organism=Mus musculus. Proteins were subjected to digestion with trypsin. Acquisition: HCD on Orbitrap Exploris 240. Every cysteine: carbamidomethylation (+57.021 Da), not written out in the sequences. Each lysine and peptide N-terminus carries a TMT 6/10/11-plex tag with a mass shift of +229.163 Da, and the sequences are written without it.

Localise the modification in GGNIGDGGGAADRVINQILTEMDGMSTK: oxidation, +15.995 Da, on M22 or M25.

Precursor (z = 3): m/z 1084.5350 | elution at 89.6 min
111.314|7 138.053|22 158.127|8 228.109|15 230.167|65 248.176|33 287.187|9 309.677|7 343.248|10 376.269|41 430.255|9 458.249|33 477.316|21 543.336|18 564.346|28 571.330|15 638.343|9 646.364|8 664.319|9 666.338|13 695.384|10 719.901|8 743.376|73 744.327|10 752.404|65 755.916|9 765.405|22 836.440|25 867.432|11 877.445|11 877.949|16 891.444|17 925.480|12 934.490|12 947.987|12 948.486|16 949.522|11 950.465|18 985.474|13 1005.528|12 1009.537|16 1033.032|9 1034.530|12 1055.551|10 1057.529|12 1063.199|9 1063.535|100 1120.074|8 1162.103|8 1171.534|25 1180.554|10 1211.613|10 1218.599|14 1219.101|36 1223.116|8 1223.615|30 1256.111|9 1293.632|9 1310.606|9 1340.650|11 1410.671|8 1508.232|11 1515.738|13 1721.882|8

The evidence from y(4) at 695.384, y(5) at 752.404 and y(6) at 867.432 fits M22 and not M25. It sits on M22: GGNIGDGGGAADRVINQILTEM[+15.9949]DGMSTK.

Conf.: 0.99
Fragment assignments: 376.269: y(1); 477.316: y(2); 564.346: y(3); 695.384: y(4); 752.404: y(5); 867.432: y(6); 287.187: b(1); 458.249: b(3); 571.330: b(4); 743.376: b(6); 985.474: b(10); 1171.534: b(12); 664.319: b(13)++; 891.444: b(17)++; 947.987: b(18)++; 950.465: y(7)-CH4SO; 1180.554: y(9)-CH4SO; 1293.632: y(10)-CH4SO; 1310.606: b(13)-NH3; 430.255: a(3); 543.336: a(4); 1063.199: precursor-CH4SO+++; 230.167: cleaved tag; 948.486: b(18)++ M+1